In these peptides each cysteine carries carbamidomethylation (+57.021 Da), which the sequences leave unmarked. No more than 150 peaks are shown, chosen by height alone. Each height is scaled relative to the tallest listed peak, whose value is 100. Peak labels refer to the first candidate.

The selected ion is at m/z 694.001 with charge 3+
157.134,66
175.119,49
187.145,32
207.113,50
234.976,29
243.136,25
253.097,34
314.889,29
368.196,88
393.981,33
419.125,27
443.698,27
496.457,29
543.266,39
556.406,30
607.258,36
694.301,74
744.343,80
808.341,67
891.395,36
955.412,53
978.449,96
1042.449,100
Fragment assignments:
ion	m/z
y1	175.119
y5	607.258
y7	808.341
y8	955.412
y9	1042.449
y5-CH4SO	543.266
y7-CH4SO	744.343
y9-CH4SO	978.449
a2	157.134
internal-PGVN	368.196
Best match: ALQGTTPGVNVSFNSGNM[+15.9949]NR [0.90]
Elemental formula: C85H138N28O31S | Calculated mass: 2078.9804 Da | Share of listed intensity explained: 60% | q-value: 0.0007 | Neutral mass: 2078.981 Da | Order not shown by the fragments: A1-V11, N14-S15, G16-N19

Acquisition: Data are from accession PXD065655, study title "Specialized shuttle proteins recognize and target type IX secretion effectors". The sample was obtained from Flavobacterium johnsoniae. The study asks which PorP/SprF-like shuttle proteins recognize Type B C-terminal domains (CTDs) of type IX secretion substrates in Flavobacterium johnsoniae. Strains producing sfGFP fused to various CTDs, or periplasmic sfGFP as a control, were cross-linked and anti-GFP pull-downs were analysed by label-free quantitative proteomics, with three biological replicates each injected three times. Recorded for this sample: strain: CJ1827 (streptomycin-resistant derivative of ATCC 17061); material: cell lysate; medium: Casitone Yeast Extract (CYE); extract: anti-GFP co-immunoprecipitation after DSSO cross-linking. Proteins were digested with trypsin. The instrument used was Q Exactive Plus. Charge deconvolution was applied to those fragments whose charge was readable.